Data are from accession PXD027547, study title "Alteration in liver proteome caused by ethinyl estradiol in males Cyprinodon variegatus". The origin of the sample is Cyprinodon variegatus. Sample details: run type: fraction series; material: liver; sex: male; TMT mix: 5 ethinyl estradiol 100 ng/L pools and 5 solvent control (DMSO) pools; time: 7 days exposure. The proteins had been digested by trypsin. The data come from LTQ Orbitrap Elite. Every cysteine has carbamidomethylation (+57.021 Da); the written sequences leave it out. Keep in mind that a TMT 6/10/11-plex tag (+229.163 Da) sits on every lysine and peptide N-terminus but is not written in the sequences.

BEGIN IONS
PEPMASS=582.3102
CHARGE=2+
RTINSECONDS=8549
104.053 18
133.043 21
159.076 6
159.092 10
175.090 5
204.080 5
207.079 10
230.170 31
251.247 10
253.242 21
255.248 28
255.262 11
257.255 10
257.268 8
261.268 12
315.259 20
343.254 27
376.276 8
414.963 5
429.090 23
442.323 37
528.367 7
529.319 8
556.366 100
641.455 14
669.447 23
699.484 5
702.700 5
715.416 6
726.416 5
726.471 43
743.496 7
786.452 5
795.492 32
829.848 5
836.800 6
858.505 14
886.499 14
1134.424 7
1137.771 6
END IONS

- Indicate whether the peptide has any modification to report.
  No, there is none to report.

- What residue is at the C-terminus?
  Residue: glycine (G).

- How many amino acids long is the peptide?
  Its length is 9 residues.

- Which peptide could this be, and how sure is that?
  1. LVNLGCAMG	very high, 99%

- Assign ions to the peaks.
  y2 (207.079) | b1 (343.254) | b2 (442.323) | b3 (556.366) | b4 (669.447) | b5 (726.471) | b6 (886.499) | a1 (315.259) | a3 (528.367) | a4 (641.455) | a6 (858.505) | immonium M (104.053) | immonium C(cam) (133.043) | cleaved tag (230.170)